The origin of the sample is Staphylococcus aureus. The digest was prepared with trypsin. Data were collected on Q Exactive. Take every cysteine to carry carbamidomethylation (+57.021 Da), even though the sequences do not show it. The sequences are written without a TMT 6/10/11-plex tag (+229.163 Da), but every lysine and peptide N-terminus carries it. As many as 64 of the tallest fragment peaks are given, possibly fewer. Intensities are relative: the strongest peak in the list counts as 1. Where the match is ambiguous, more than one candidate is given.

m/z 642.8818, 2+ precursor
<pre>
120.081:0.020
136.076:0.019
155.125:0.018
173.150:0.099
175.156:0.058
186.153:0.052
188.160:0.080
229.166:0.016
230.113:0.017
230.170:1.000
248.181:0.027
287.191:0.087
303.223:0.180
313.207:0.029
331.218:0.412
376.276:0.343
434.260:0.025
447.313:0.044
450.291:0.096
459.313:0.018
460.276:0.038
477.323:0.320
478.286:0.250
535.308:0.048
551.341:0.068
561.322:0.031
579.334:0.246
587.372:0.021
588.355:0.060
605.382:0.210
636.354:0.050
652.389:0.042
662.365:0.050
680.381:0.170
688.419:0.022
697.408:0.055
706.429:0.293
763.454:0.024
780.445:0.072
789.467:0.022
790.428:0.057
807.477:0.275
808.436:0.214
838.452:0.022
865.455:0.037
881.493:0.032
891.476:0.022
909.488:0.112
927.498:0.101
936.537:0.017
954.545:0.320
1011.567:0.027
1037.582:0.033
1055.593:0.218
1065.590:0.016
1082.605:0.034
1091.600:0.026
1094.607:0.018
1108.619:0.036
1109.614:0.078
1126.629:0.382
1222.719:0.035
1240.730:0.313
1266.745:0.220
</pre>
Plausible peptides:
1. TFTTQTK 0.99
Modified residues: only the fixed ones; Molecular formula: C52[13C]8H99N11[15N]2O17; Calculated monoisotopic mass: 1283.7491 Da; Cleavages seen: 6 of 6; Protein match: Membrane-associated protein TcaA (tcaA, Q99RS0); Position in protein: 314-320; Protein's organism: Staphylococcus aureus; Precursor neutral mass: 1283.749 Da; Stretches of unproven order: none
Matched peaks:
ion	m/z
imm F	120.08
internal TQ	230.11
cleaved tag	230.17
a1	303.22
b1	331.22
y1	376.28
a2	450.29
y2-H2O	459.31
b2-H2O	460.28
y2	477.32
b2	478.29
a3	551.34
b3-H2O	561.32
b3	579.33
y3-H2O	587.37
y3-NH3	588.36
y3	605.38
a4	652.39
b4-H2O	662.37
b4	680.38
y4-H2O	688.42
y4	706.43
a5	780.45
y5-H2O	789.47
b5-H2O	790.43
y5	807.48
b5	808.44
a6	881.49
b6-H2O	891.48
b6	909.49
y6-H2O	936.54
y6	954.55